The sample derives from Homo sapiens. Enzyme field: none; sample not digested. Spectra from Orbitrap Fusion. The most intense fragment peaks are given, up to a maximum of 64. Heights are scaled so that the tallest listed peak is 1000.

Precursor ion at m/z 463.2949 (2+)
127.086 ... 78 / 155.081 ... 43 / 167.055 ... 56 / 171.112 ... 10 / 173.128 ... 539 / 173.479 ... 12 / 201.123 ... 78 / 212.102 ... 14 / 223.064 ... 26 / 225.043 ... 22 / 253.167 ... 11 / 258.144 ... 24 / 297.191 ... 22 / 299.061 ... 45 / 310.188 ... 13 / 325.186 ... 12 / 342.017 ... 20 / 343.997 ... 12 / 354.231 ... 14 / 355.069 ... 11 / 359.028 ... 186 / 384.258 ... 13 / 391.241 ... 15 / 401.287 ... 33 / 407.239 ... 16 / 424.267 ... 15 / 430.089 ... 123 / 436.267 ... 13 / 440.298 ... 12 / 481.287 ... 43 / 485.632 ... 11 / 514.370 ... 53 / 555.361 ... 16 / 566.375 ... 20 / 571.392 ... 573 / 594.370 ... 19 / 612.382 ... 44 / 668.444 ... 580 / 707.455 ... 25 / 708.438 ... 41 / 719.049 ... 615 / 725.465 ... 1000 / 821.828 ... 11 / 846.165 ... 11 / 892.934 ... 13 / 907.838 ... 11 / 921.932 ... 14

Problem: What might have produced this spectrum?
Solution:
#1 SLGPGLRIL | 99%

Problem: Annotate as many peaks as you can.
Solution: int(GP-CO) = 127.086, int(GP) = 155.081, int(LG) = 171.112, a2 = 173.128, b2 = 201.123, int(GPG) = 212.102, b3 = 258.144, int(LGPG) = 325.186, y3-NH3 = 384.258, y3 = 401.287, int(PGLR) = 424.267, int(GLRI) = 440.298, y4 = 514.370, y5 = 571.392, y6 = 668.444, y7-NH3 = 708.438, y7 = 725.465

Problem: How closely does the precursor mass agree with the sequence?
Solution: The calculated m/z comes out at 463.2951, for an error of -0.4 ppm.